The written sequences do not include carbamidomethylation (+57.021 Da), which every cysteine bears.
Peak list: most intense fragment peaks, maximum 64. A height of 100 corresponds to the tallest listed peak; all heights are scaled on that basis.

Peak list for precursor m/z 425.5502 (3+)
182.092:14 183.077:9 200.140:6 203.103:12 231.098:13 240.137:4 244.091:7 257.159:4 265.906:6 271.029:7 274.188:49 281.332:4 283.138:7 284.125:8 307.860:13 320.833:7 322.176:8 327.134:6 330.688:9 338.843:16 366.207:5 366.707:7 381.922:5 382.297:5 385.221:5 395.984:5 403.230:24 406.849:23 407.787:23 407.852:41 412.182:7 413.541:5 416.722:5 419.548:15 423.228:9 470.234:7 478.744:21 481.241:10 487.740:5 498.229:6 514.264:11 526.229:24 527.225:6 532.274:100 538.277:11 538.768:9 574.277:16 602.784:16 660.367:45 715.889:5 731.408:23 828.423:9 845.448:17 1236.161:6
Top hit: QATENAKEEVR
Probability correct: 0.99
Modified residues: none
Precursor mass error: +2.0 ppm
Intensity explained: 64%
Bond coverage: 7 of 10
Observed mass: 1273.629 Da
Residues whose order the peaks leave open: Q1-A2, T3-E4, V10-R11
Explained peaks: 274.188 [y(2)+] | 403.230 [y(3)+] | 532.274 [y(4)+] | 660.367 [y(5)+] | 330.688 [y(5)++] | 731.408 [y(6)+] | 366.207 [y(6)++] | 845.448 [y(7)+] | 423.228 [y(7)++] | 538.277 [y(9)++] | 257.159 [y(2)-NH3+] | 385.221 [y(3)-H2O+] | 514.264 [y(4)-H2O+] | 322.176 [y(5)-NH3++] | 828.423 [y(7)-NH3+] | 478.744 [y(8)-H2O++] | 182.092 [b(2)-H2O+] | 183.077 [b(2)-NH3+] | 283.138 [b(3)-H2O+] | 284.125 [b(3)-NH3+] | 412.182 [b(4)-H2O+] | 526.229 [b(5)-H2O+] | 419.548 [precursor-H2O+++] | 200.140 [int(AK)] | 203.103 [int(TE-CO)] | 231.098 [int(TE)] | 244.091 [int(EN)]

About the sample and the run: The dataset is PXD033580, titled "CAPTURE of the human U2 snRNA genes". The sample comes from Homo sapiens. The sample: strain: HEK293 stably expressing dCas9BAP and BirA; material: crosslinked chromatin; treatment: no guide (dCas9 alone); extract: streptavidin pull-down of biotinylated dCas9 (CAPTURE). The digest was prepared with trypsin. MS2 spectra: HCD, acquired on Q Exactive.